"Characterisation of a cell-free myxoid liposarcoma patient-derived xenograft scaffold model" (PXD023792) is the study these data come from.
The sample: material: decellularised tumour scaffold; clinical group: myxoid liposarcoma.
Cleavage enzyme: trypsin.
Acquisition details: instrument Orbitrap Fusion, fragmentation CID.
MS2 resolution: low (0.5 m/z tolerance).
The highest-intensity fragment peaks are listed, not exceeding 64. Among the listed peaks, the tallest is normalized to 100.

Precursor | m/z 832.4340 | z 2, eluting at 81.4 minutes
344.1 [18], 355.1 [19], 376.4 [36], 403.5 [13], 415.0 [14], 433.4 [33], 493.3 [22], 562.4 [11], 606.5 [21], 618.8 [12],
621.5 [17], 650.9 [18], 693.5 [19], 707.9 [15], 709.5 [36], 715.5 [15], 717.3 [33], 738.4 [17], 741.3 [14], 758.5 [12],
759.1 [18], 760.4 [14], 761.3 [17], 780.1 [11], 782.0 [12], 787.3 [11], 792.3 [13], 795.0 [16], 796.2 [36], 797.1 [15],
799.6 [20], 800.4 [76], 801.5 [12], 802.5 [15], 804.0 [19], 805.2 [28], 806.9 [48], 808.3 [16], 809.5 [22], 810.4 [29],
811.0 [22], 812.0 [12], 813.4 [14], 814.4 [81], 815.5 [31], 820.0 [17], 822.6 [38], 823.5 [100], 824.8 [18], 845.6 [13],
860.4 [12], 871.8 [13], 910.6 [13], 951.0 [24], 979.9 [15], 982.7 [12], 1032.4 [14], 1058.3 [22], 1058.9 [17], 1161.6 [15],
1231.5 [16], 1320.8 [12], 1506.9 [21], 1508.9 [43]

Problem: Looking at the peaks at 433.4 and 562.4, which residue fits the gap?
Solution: It works out to 129.0, which fits glutamate (E) (residue mass 129.0).

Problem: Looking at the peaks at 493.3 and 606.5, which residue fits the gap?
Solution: Between the peaks lies a gap of 113.2, matching leucine or isoleucine (L/I), for which the residue mass is 113.1.

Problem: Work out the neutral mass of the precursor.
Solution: 1662.853 Da, obtained as 2 × (m/z − 1.00728).

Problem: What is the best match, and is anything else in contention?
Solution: [TMT6plex]-NC[Methylthio]ISYVFEGK[TMT6plex]
Confidence: 99%

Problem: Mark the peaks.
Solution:
- y1, 376.4
- y2, 433.4
- y3, 562.4
- y4, 709.5
- y9, 1320.8
- b2, 493.3
- b3, 606.5
- b4, 693.5
- precursor-H2O^2, 823.5

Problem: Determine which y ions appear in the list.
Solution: y1, y2, y3, y4 and y9.

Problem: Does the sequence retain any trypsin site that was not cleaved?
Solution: Missed sites: 0.

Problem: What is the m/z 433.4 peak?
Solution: At m/z 433.4: y2, corresponding to the last 2 residues (GK), charge 1+.

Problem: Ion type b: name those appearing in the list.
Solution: b2, b3 and b4.